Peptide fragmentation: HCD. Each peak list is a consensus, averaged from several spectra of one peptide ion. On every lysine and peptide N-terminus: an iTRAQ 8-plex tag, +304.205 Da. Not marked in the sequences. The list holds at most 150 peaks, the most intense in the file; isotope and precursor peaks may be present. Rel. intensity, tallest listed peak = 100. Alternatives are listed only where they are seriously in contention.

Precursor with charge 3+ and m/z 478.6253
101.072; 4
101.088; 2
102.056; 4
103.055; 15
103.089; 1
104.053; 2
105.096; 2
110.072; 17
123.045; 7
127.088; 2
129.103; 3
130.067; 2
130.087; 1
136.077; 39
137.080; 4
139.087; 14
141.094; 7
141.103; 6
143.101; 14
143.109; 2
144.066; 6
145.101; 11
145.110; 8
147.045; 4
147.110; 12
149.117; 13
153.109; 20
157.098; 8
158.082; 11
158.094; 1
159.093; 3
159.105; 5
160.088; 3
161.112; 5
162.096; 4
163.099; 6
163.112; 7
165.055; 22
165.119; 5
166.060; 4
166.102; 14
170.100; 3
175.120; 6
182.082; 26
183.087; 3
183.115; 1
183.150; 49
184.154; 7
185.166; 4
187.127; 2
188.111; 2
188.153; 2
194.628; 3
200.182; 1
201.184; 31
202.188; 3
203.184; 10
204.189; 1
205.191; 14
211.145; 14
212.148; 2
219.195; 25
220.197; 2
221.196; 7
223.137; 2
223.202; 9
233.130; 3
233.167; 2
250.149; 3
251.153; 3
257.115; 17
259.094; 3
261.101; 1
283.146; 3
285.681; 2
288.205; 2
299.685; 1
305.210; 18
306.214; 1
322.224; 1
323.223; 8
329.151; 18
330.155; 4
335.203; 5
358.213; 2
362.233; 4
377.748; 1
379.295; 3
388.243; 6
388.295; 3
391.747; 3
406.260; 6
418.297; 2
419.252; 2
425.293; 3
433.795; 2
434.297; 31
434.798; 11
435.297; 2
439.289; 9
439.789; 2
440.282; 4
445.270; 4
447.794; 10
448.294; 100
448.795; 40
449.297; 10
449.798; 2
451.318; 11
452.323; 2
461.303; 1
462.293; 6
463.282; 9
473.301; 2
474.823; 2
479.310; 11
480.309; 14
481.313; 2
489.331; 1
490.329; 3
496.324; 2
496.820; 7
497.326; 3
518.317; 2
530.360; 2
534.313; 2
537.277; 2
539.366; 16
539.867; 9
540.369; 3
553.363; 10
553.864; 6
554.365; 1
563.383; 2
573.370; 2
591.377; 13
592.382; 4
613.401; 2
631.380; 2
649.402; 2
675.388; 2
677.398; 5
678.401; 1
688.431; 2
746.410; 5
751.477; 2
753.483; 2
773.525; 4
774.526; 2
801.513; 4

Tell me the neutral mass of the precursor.
The neutral mass is 1432.854 Da, from (m/z − 1.00728) × 3.

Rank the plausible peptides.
{"TGKPIFY": "99%"}

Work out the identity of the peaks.
136.08: Imm-Y
137.08: Imm-Y M+1
182.08: y_1
183.09: y_1 M+1
305.21: cleaved tag
306.21: cleaved tag M+1
329.15: y_2
330.16: y_2 M+1
358.21: internal PIF
406.26: b_1
439.29: b_3-H2O^2+
439.79: b_3-H2O^2+ M+1
445.27: b_2-H2O
448.29: b_3^2+
448.80: b_3^2+ M+1
449.30: b_3^2+ M+2
449.80: b_3^2+ M+3
463.28: b_2
496.82: b_4^2+
497.33: b_4^2+ M+1
553.36: b_5^2+
553.86: b_5^2+ M+1
554.37: b_5^2+ M+2

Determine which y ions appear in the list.
y1 and y2.